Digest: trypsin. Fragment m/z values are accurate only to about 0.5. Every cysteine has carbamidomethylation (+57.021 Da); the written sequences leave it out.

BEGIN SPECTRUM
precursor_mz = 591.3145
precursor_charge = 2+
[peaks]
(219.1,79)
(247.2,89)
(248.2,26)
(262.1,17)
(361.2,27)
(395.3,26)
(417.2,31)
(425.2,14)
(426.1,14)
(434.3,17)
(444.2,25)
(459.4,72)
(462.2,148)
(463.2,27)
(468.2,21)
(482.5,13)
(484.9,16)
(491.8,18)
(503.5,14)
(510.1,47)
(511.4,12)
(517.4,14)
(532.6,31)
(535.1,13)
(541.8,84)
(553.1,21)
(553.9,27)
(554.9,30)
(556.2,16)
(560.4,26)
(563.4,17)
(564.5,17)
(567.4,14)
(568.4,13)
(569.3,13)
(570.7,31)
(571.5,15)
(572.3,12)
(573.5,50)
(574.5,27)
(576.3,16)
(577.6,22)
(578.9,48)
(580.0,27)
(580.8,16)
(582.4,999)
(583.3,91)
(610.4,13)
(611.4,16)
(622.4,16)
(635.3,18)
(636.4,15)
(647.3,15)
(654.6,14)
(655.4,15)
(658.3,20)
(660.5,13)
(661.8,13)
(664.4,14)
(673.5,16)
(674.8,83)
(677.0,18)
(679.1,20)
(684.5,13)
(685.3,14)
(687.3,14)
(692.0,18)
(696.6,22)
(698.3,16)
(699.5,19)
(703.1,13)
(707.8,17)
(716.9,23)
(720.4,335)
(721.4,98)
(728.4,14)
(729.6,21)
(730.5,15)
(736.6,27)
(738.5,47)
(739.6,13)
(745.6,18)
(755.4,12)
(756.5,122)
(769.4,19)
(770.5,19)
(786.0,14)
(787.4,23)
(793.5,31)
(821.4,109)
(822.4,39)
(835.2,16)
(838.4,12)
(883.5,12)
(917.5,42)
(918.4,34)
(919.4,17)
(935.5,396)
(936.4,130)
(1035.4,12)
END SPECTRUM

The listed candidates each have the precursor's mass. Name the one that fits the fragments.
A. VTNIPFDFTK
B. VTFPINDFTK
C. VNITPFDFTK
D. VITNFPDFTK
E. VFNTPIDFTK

Best fit: E
Matching b and y ions: 7 for A, 6 for B, 7 for C, 8 for D and 13 for E.

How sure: very high, 99%
What each peak is: 582.4 -> parent-H2O^2 | 935.5 -> y(8) | 720.4 -> y(6) | 462.2 -> b(4) | 936.4 -> y(8) M+1 | 821.4 -> y(7) | 721.4 -> y(6) M+1 | 247.2 -> b(2) | 541.8 -> y(9)^2 | 219.1 -> a(2) | 510.1 -> y(4) | 822.4 -> y(7) M+1 | 361.2 -> b(3) | 463.2 -> b(4) M+1 | 395.3 -> y(3) | 248.2 -> y(2) | 444.2 -> b(4)-H2O | 787.4 -> b(7)